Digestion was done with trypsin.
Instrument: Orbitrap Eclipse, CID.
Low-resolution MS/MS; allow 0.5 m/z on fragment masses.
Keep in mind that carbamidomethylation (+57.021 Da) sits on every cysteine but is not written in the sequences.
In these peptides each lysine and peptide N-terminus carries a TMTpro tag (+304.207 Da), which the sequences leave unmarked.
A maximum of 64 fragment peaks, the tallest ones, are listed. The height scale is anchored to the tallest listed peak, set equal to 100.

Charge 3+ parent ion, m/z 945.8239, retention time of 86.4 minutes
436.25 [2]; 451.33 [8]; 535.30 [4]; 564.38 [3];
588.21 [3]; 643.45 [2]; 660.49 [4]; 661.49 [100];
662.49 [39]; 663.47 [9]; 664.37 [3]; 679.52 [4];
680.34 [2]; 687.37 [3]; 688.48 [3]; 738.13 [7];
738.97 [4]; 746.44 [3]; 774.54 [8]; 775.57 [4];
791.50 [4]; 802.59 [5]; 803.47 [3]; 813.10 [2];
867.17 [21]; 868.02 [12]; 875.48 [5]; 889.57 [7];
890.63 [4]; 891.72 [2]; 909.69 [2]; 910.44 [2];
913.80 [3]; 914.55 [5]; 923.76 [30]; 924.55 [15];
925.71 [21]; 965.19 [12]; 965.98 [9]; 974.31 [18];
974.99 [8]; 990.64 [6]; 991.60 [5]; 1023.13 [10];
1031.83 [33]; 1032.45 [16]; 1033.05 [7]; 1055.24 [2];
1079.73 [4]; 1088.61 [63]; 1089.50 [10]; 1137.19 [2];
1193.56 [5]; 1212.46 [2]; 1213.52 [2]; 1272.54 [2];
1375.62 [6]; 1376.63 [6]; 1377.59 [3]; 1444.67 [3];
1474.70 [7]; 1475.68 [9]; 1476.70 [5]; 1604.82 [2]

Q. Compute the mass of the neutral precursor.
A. 2834.450 Da, which is the difference m/z − 1.00728 multiplied by 3.

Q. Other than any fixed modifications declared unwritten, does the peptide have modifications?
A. None to report.

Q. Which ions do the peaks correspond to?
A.
436.25 → b1
451.33 → y1
535.30 → b2
564.38 → y2
643.45 → y3-H2O
661.49 → y3
662.49 → y3 M+1
774.54 → y4
775.57 → y4 M+1
791.50 → b4
802.59 → b10 2+
867.17 → b11 2+
889.57 → y5
890.63 → y5 M+1
914.55 → b12-H2O 2+
923.76 → b12 2+
965.19 → b13-H2O 2+
974.31 → b13 2+
990.64 → y6
1023.13 → y14 2+
1031.83 → b14 2+
1212.46 → b7
1375.62 → b8
1376.63 → b8 M+1
1474.70 → b9

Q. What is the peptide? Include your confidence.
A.
#1 MVQQCCTYVEEITDLPIK	99%

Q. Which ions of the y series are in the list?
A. y1, y2, y3, y4, y5, y6 and y14.

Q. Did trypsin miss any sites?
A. Zero missed sites.

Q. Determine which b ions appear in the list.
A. b1, b2, b4, b7, b8, b9, b10, b11, b12, b13 and b14.